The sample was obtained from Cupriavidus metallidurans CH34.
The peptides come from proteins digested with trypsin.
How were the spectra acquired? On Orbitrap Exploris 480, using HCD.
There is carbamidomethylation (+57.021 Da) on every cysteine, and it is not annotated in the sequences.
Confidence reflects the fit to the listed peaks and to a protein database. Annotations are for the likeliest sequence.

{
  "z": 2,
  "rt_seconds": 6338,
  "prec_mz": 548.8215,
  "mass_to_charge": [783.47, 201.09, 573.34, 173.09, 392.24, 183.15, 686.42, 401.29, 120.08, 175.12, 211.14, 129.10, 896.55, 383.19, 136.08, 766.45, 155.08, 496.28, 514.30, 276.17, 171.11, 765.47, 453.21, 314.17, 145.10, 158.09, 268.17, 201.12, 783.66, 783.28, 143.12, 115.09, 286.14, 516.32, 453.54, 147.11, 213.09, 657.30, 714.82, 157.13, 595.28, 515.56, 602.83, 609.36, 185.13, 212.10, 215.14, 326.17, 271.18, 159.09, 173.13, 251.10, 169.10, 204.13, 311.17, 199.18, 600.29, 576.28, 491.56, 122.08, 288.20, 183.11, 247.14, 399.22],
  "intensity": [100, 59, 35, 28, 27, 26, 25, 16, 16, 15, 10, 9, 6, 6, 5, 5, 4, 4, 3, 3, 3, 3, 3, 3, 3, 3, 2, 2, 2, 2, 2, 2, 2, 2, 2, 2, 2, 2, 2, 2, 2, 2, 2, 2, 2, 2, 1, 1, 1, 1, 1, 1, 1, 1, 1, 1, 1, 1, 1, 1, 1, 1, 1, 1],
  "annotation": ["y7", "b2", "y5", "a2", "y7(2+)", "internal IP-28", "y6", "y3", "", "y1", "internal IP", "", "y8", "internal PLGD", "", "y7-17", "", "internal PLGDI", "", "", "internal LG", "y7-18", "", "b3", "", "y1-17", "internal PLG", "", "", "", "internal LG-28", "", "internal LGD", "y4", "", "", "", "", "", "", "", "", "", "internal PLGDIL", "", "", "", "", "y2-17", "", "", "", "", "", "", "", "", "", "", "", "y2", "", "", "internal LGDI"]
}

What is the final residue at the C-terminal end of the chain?
R (arginine).

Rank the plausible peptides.
AEIPLGDILR
Chance of being right: 99%

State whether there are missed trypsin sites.
No site was missed.

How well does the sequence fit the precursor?
Taking 548.8217 as the calculated m/z, the error equals -0.3 ppm.